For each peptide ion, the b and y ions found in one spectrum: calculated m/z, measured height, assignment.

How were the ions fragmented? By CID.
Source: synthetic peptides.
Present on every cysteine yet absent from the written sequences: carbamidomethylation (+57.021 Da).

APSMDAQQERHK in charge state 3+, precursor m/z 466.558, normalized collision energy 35
147.11 | 1% <y1>
169.10 | 14% <b2>
220.64 | 1% <y3++>
256.13 | 1% <b3>
284.17 | 1% <y2>
285.16 | 1% <y4++>
349.19 | 1% <y5++>
387.17 | 1% <b4>
413.22 | 1% <y6++>
440.27 | 7% <y3>
448.74 | 17% <y7++>
502.20 | 4% <b5>
506.25 | 12% <y8++>
557.75 | 1% <b10++>
569.32 | 1% <y4>
571.77 | 10% <y9++>
573.23 | 1% <b6>
615.29 | 100% <y10++>
626.28 | 11% <b11++>
663.81 | 29% <y11++>
697.37 | 1% <y5>
701.29 | 1% <b7>
825.43 | 1% <y6>
829.35 | 1% <b8>
896.47 | 1% <y7>
958.39 | 1% <b9>
1011.50 | 1% <y8>
1114.49 | 1% <b10>

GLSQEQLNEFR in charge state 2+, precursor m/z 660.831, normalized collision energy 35
258.14 | 4% <b3>
322.19 | 46% <y2>
386.20 | 4% <b4>
451.23 | 41% <y3>
468.23 | 1% <y7++>
515.25 | 17% <b5>
532.26 | 12% <y8++>
565.27 | 78% <y4>
575.78 | 100% <y9++>
632.32 | 2% <y10++>
643.30 | 63% <b6>
678.36 | 46% <y5>
756.39 | 29% <b7>
806.42 | 53% <y6>
870.43 | 13% <b8>
935.46 | 51% <y7>
999.47 | 21% <b9>
1063.52 | 7% <y8>
1146.54 | 12% <b10>
1150.55 | 11% <y9>

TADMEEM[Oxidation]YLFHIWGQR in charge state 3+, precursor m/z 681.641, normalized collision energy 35
288.12 | 7% <b3>
303.18 | 1% <y2>
330.18 | 2% <y5++>
360.20 | 5% <y3>
419.16 | 2% <b4>
472.25 | 11% <y7++>
528.79 | 7% <y8++>
546.28 | 24% <y4>
548.20 | 2% <b5>
610.32 | 12% <y9++>
659.36 | 54% <y5>
677.24 | 1% <b6>
683.84 | 1% <y10++>
692.78 | 2% <b11++>
748.36 | 13% <y11++>
749.32 | 8% <b12++>
796.42 | 6% <y6>
812.88 | 22% <y12++>
824.28 | 3% <b7>
842.36 | 5% <b13++>
870.87 | 4% <b14++>
878.40 | 23% <y13++>
935.92 | 100% <y14++>
943.49 | 3% <y7>
971.43 | 4% <y15++>
987.34 | 3% <b8>
1056.57 | 2% <y8>
1100.43 | 4% <b9>
1219.64 | 1% <y9>
1247.50 | 1% <b10>

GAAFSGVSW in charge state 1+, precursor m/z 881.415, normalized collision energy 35
292.13 | 7% <y2>
347.17 | 2% <b4>
391.20 | 5% <y3>
434.20 | 8% <b5>
448.22 | 5% <y4>
491.22 | 8% <b6>
535.25 | 19% <y5>
590.29 | 100% <b7>
677.33 | 72% <b8>
682.32 | 22% <y6>
753.36 | 13% <y7>
824.39 | 1% <y8>

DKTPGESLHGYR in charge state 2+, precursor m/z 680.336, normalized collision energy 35
244.13 | 7% <b2>
314.65 | 1% <b6++>
338.18 | 1% <y2>
345.18 | 15% <b3>
358.17 | 1% <b7++>
395.20 | 7% <y3>
414.71 | 1% <b8++>
431.21 | 1% <y7++>
442.23 | 1% <b4>
459.73 | 3% <y8++>
483.24 | 1% <b9++>
499.25 | 1% <b5>
508.25 | 25% <y9++>
511.75 | 1% <b10++>
532.26 | 7% <y4>
558.78 | 42% <y10++>
593.28 | 1% <b11++>
622.82 | 40% <y11++>
628.29 | 2% <b6>
645.35 | 3% <y5>
715.33 | 1% <b7>
732.38 | 10% <y6>
828.41 | 1% <b8>
861.42 | 5% <y7>
918.44 | 6% <y8>
965.47 | 4% <b9>
1015.50 | 100% <y9>
1022.49 | 1% <b10>
1116.54 | 15% <y10>
1185.55 | 2% <b11>
1244.64 | 1% <y11>

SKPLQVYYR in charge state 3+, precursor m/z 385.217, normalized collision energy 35
157.10 | 2% <b3++>
169.59 | 1% <y2++>
175.12 | 6% <y1>
213.64 | 2% <b4++>
216.13 | 12% <b2>
251.13 | 35% <y3++>
277.67 | 100% <b5++>
300.66 | 27% <y4++>
313.19 | 20% <b3>
327.20 | 55% <b6++>
338.18 | 25% <y2>
364.69 | 6% <y5++>
408.73 | 16% <b7++>
421.23 | 2% <y6++>
426.27 | 7% <b4>
469.76 | 28% <y7++>
490.27 | 1% <b8++>
501.25 | 100% <y3>
533.81 | 1% <y8++>
554.33 | 31% <b5>
600.31 | 88% <y4>
653.40 | 8% <b6>
728.37 | 1% <y5>
816.46 | 1% <b7>

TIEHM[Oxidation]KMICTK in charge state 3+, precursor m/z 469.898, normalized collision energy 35
147.11 | 1% <y1>
215.14 | 10% <b2>
241.12 | 1% <b4++>
248.16 | 1% <y2>
261.14 | 1% <y4++>
314.64 | 1% <b5++>
326.66 | 3% <y5++>
344.18 | 1% <b3>
378.69 | 3% <b6++>
390.71 | 2% <y6++>
408.19 | 4% <y3>
444.21 | 5% <b7++>
464.23 | 10% <y7++>
481.24 | 2% <b4>
500.75 | 3% <b8++>
521.28 | 9% <y4>
532.76 | 16% <y8++>
597.28 | 100% <y9++>
628.28 | 1% <b5>
631.29 | 4% <b10++>
652.32 | 7% <y5>
653.82 | 8% <y10++>
756.37 | 2% <b6>
780.41 | 1% <y6>
887.41 | 1% <b7>
927.45 | 1% <y7>
1000.50 | 1% <b8>
1064.51 | 1% <y8>